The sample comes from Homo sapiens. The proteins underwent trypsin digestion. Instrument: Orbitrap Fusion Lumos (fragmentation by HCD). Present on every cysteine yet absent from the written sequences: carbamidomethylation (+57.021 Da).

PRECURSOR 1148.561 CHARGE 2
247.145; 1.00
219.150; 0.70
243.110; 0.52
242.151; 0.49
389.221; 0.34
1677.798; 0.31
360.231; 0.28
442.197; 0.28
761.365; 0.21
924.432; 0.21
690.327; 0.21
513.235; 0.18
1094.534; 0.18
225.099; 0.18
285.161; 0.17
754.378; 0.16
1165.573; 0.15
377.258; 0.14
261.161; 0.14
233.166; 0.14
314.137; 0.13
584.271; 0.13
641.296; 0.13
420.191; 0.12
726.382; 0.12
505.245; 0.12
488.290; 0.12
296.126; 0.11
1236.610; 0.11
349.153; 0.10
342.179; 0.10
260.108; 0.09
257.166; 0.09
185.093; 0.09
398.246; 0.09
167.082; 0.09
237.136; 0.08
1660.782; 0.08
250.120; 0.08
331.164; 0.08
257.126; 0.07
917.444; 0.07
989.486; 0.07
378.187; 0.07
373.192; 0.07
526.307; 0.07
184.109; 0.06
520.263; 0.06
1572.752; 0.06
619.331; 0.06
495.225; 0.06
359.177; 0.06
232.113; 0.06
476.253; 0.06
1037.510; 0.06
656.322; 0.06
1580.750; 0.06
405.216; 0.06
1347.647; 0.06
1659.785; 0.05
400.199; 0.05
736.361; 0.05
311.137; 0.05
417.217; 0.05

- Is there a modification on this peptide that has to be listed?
  None.

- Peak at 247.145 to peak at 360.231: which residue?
  Gap of 113.086 observed, consistent with residue mass 113.084 for leucine or isoleucine (L/I).

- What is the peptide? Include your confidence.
  VFLQMPSEQAAGLYAGQYVHS, probability 99%

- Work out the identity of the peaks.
  167.082 = int. PS-H2O, 185.093 = int. PS, 219.150 = a(2), 225.099 = y(2)-H2O, 232.113 = int. QM-CO, 233.166 = int. FL-CO, 237.136 = int. VH, 242.151 = int. LQ, 243.110 = y(2), 247.145 = b(2), 257.126 = int. AGQ, 260.108 = int. QM, 261.161 = int. FL, 296.126 = int. PSE-H2O, 314.137 = int. PSE, 342.179 = y(3), 349.153 = int. GQY, 360.231 = b(3), 373.192 = int. LQM, 389.221 = int. FLQ, 400.199 = int. YVH, 405.216 = int. AGLY, 420.191 = int. YAGQ, 442.197 = int. PSEQ, 488.290 = b(4), 505.245 = y(4), 513.235 = int. PSEQA, 520.263 = int. FLQM, 584.271 = int. PSEQAA, 619.331 = b(5), 690.327 = y(6), 761.365 = y(7), 924.432 = y(8), 1037.510 = y(9), 1094.534 = y(10), 1165.573 = y(11), 1236.610 = y(12), 1347.647 = y(13)-NH3, 1580.750 = y(15), 1659.785 = y(16)-H2O, 1660.782 = y(16)-NH3, 1677.798 = y(16)

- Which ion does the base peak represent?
  For m/z 247.145, the assignment is b(2): the first 2 residues (VF), charge 1+.

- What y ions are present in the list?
  y2, y3, y4, y6, y7, y8, y9, y10, y11, y12, y15 and y16.